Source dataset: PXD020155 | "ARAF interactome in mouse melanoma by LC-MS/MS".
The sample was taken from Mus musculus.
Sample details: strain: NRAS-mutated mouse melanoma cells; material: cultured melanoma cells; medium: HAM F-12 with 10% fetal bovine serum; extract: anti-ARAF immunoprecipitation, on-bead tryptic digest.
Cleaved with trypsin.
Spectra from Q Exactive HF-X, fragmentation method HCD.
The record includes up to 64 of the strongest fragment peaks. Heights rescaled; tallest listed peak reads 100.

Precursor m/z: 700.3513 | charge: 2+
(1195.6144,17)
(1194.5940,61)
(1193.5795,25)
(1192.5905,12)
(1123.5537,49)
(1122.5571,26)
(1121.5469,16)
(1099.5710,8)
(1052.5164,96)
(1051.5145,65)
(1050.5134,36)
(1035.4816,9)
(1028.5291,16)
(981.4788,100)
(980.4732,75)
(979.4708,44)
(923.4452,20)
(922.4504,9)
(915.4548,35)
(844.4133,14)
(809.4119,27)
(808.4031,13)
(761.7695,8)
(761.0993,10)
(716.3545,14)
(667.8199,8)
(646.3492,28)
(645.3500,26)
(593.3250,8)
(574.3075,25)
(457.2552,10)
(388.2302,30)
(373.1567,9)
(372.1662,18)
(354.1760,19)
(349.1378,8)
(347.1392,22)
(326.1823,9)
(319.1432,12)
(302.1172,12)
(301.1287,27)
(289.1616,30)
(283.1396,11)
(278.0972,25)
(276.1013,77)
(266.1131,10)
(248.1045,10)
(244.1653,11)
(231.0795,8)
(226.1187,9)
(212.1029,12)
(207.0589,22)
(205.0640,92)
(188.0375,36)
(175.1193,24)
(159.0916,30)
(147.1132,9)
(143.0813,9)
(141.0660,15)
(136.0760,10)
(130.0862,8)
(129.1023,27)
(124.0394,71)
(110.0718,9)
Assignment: GGWALAQTENQPK
Reliability: good, 90%
Other contenders: n/a
Modified residues: none
Molecular formula: C61H94N18O20
Monoisotopic mass: 1398.6892 Da
Intensity explained: 13%
Cleavages seen: 7 of 12
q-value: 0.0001
Residues whose order the peaks leave open: G1-W3, T8-Q11
Peak identities:
(1195.6144,17) = n/a
(1194.5940,61) = n/a
(1193.5795,25) = n/a
(1192.5905,12) = n/a
(1123.5537,49) = n/a
(1122.5571,26) = n/a
(1121.5469,16) = n/a
(1099.5710,8) = y10
(1052.5164,96) = n/a
(1051.5145,65) = n/a
(1050.5134,36) = n/a
(1035.4816,9) = n/a
(1028.5291,16) = y9
(981.4788,100) = n/a
(980.4732,75) = n/a
(979.4708,44) = n/a
(923.4452,20) = n/a
(922.4504,9) = n/a
(915.4548,35) = y8
(844.4133,14) = y7
(809.4119,27) = n/a
(808.4031,13) = n/a
(761.7695,8) = n/a
(761.0993,10) = n/a
(716.3545,14) = y6
(667.8199,8) = n/a
(646.3492,28) = n/a
(645.3500,26) = n/a
(593.3250,8) = n/a
(574.3075,25) = n/a
(457.2552,10) = n/a
(388.2302,30) = n/a
(373.1567,9) = n/a
(372.1662,18) = b4
(354.1760,19) = n/a
(349.1378,8) = n/a
(347.1392,22) = n/a
(326.1823,9) = n/a
(319.1432,12) = n/a
(302.1172,12) = n/a
(301.1287,27) = b3
(289.1616,30) = n/a
(283.1396,11) = n/a
(278.0972,25) = n/a
(276.1013,77) = n/a
(266.1131,10) = n/a
(248.1045,10) = n/a
(244.1653,11) = y2
(231.0795,8) = n/a
(226.1187,9) = n/a
(212.1029,12) = n/a
(207.0589,22) = n/a
(205.0640,92) = n/a
(188.0375,36) = n/a
(175.1193,24) = n/a
(159.0916,30) = immonium W
(147.1132,9) = y1
(143.0813,9) = n/a
(141.0660,15) = n/a
(136.0760,10) = n/a
(130.0862,8) = y1-NH3
(129.1023,27) = y1-H2O
(124.0394,71) = n/a
(110.0718,9) = n/a
Another precursor seems to contribute: GM[+15.9949]AAAGNYAWVNR (2+, m/z 698.82): y1 175.1193, b2 205.0640, b3 276.1013, y2 289.1616, b4 347.1392, y3 388.2302, y4 574.3075, y6 808.4031, y7 922.4504, y8 979.4708, y9 1050.5134, y10 1121.5469, y11 1192.5905